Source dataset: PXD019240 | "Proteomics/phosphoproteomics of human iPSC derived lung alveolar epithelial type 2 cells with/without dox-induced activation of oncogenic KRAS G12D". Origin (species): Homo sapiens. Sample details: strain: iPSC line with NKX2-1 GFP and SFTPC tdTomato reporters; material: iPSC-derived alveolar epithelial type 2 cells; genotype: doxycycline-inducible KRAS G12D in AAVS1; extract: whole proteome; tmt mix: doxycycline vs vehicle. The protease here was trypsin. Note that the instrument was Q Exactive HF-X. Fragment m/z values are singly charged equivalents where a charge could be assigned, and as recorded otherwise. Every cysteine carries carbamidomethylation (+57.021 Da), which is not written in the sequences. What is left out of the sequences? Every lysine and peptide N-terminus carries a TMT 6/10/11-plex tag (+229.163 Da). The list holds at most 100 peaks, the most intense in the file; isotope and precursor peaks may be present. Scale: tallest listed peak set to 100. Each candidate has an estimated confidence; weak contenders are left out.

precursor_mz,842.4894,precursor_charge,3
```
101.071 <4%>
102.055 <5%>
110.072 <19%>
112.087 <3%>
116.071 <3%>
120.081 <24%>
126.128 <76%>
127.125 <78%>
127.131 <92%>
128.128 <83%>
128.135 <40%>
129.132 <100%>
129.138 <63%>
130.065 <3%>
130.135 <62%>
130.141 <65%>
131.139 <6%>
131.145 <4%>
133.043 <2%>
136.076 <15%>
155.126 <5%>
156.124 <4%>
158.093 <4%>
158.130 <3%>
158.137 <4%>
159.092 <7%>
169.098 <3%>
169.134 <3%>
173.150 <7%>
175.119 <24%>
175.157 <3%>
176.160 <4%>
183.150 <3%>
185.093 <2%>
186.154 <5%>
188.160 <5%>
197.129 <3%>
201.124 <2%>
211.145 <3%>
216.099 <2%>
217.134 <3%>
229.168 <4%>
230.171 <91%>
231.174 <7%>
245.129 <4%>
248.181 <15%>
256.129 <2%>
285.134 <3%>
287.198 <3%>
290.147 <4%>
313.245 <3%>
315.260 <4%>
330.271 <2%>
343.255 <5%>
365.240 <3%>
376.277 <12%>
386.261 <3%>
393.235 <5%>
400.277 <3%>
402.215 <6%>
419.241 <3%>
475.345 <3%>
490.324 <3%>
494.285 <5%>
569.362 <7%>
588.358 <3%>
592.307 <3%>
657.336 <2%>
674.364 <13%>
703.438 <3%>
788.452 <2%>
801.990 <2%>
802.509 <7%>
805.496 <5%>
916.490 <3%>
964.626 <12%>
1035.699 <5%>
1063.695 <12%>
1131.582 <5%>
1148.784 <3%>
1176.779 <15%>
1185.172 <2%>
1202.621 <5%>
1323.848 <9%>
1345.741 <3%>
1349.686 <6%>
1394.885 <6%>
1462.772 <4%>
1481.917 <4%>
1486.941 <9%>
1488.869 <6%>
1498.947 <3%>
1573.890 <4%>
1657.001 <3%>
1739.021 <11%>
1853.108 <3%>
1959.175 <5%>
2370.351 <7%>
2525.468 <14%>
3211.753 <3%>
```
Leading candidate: YTIKVLFASQEIPASPFR
Match probability: 99%
Not ruled out: none found
Modifications: only the fixed ones
Elemental formula: C114[13C]8H191N25[15N]2O30
Calculated monoisotopic mass: 2524.4459 Da
Precursor error: +0.2 ppm
Bonds covered: 13 of 17
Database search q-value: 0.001
Protein: Filamin-B (FLNB, O75369)
Observed mass: 2524.446 Da
Identified fragments: [(175.119, "y1"), (419.241, "y3"), (674.364, "y6"), (916.490, "y8"), (1131.582, "y10"), (1202.621, "y11"), (1349.686, "y12"), (1462.772, "y13"), (393.235, "b1"), (494.285, "b2"), (964.626, "b4"), (1063.695, "b5"), (1176.779, "b6"), (1323.848, "b7"), (1394.885, "b8"), (1481.917, "b9"), (805.496, "b10^2"), (1739.021, "b11"), (158.093, "y1-NH3"), (402.215, "y3-NH3"), (245.129, "y4-NH3^2"), (657.336, "y6-NH3"), (365.240, "a1"), (1035.699, "a5"), (1148.784, "a6"), (2525.468, "precursor"), (256.129, "internal-PAS"), (101.071, "imm. Q"), (102.055, "imm. E"), (112.087, "imm. R-NH3"), (120.081, "imm. F"), (136.076, "imm. Y"), (230.171, "whole tag"), (126.128, "reporter"), (127.125, "reporter"), (127.131, "reporter"), (128.128, "reporter"), (128.135, "reporter"), (129.132, "reporter"), (129.138, "reporter"), (130.135, "reporter"), (130.141, "reporter"), (131.139, "reporter"), (131.145, "reporter"), (231.174, "whole tag isotope")]